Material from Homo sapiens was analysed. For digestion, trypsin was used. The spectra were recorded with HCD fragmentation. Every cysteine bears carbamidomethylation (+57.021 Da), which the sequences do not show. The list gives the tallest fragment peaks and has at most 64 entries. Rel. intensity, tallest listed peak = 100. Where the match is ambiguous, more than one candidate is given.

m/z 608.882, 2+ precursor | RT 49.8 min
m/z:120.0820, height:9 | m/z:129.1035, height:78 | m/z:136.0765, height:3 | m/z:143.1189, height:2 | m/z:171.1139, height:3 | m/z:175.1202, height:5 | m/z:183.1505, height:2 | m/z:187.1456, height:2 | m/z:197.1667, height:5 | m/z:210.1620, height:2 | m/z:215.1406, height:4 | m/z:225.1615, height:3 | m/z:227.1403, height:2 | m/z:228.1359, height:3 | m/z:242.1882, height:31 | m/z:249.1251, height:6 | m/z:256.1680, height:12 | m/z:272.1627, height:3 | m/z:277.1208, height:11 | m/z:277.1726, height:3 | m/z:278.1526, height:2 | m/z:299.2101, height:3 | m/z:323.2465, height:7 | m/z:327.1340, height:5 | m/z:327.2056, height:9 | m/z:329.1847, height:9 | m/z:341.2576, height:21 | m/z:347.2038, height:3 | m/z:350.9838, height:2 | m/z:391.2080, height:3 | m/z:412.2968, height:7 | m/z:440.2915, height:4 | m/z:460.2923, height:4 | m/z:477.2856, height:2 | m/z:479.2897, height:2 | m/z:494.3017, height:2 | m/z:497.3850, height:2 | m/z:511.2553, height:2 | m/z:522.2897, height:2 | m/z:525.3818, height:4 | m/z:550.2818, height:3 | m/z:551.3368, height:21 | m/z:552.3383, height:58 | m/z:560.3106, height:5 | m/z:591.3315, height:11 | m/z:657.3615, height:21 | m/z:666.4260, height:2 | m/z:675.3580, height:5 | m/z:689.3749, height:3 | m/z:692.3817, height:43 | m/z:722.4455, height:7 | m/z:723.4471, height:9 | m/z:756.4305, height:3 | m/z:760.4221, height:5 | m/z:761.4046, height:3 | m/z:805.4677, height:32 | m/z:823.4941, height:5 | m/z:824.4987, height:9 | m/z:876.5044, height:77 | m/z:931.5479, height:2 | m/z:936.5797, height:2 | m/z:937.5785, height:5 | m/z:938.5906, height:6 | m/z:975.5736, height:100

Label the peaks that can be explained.
175.1202 = y1, 347.2038 = y3, 460.2923 = y4, 591.3315 = y5, 692.3817 = y6, 805.4677 = y7, 876.5044 = y8, 975.5736 = y9, 552.3383 = y10++, 242.1882 = b2, 341.2576 = b3, 412.2968 = b4, 525.3818 = b5, 675.3580 = y6-NH3, 479.2897 = y9-H2O++, 225.1615 = b2-NH3, 323.2465 = b3-H2O, 497.3850 = a5, 143.1189 = int. VA-CO, 171.1139 = int. VA, 187.1456 = int. IT-CO, 215.1406 = int. IT, 299.2101 = int. KVA

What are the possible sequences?
LKVAITMLTAR, probability 99%

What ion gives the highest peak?
m/z 975.5736 is assigned as y9, that is, the last 9 residues (VAITMLTAR), charge 1+.

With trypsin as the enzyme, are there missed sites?
Yes; the enzyme missed 1, after K2.

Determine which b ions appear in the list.
b2, b3, b4 and b5.